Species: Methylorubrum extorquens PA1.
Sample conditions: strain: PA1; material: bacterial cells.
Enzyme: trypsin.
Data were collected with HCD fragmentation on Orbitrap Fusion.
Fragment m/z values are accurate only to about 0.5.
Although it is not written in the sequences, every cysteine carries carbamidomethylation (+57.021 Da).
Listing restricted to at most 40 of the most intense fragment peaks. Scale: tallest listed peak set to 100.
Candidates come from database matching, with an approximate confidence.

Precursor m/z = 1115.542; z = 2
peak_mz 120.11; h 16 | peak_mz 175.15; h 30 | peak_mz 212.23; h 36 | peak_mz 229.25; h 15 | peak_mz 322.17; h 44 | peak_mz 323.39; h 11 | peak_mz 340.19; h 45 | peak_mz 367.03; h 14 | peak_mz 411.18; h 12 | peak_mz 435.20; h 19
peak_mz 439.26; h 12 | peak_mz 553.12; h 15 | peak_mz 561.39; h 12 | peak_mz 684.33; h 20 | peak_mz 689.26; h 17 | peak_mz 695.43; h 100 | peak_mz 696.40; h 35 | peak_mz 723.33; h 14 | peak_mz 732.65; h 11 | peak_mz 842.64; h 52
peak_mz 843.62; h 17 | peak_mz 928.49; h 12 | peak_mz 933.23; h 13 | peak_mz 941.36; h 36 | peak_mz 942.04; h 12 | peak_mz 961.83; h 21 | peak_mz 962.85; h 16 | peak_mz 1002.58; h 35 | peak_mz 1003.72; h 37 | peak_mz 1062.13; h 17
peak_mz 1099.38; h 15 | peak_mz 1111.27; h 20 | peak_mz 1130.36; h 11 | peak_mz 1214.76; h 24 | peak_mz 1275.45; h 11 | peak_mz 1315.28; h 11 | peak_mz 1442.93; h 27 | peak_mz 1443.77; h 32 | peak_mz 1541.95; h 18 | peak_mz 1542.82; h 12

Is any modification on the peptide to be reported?
None.

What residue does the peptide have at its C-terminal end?
R (arginine).

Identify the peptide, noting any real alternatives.
SDFPNQVNNVLCFPYIFR
Confidence: 99%

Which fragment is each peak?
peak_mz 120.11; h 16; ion Imm-F | peak_mz 175.15; h 30; ion y1 or a2 | peak_mz 212.23; h 36; ion unknown | peak_mz 229.25; h 15; ion unknown | peak_mz 322.17; h 44; ion y2 or a3 | peak_mz 323.39; h 11; ion unknown | peak_mz 340.19; h 45; ion unknown | peak_mz 367.03; h 14; ion unknown | peak_mz 411.18; h 12; ion unknown | peak_mz 435.20; h 19; ion y3
peak_mz 439.26; h 12; ion unknown | peak_mz 553.12; h 15; ion unknown | peak_mz 561.39; h 12; ion b5 | peak_mz 684.33; h 20; ion unknown | peak_mz 689.26; h 17; ion b6 | peak_mz 695.43; h 100; ion y5 | peak_mz 696.40; h 35; ion y5 iso1 | peak_mz 723.33; h 14; ion unknown | peak_mz 732.65; h 11; ion unknown | peak_mz 842.64; h 52; ion y6
peak_mz 843.62; h 17; ion y6 iso1 | peak_mz 928.49; h 12; ion unknown | peak_mz 933.23; h 13; ion unknown | peak_mz 941.36; h 36; ion y15²⁺ | peak_mz 942.04; h 12; ion unknown | peak_mz 961.83; h 21; ion unknown | peak_mz 962.85; h 16; ion unknown | peak_mz 1002.58; h 35; ion y7 | peak_mz 1003.72; h 37; ion unknown | peak_mz 1062.13; h 17; ion unknown
peak_mz 1099.38; h 15; ion unknown | peak_mz 1111.27; h 20; ion unknown | peak_mz 1130.36; h 11; ion unknown | peak_mz 1214.76; h 24; ion y9 | peak_mz 1275.45; h 11; ion unknown | peak_mz 1315.28; h 11; ion unknown | peak_mz 1442.93; h 27; ion y11 | peak_mz 1443.77; h 32; ion unknown | peak_mz 1541.95; h 18; ion y12 | peak_mz 1542.82; h 12; ion y12 iso1

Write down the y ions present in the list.
y3, y5, y6, y7, y9, y11, y12 and y15.

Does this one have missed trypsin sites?
There are none.

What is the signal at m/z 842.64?
It is y6 at m/z 842.64: the last 6 residues (FPYIFR), charge 1+.

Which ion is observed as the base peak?
The m/z 695.43 peak is y5, meaning the last 5 residues (PYIFR), charge 1+.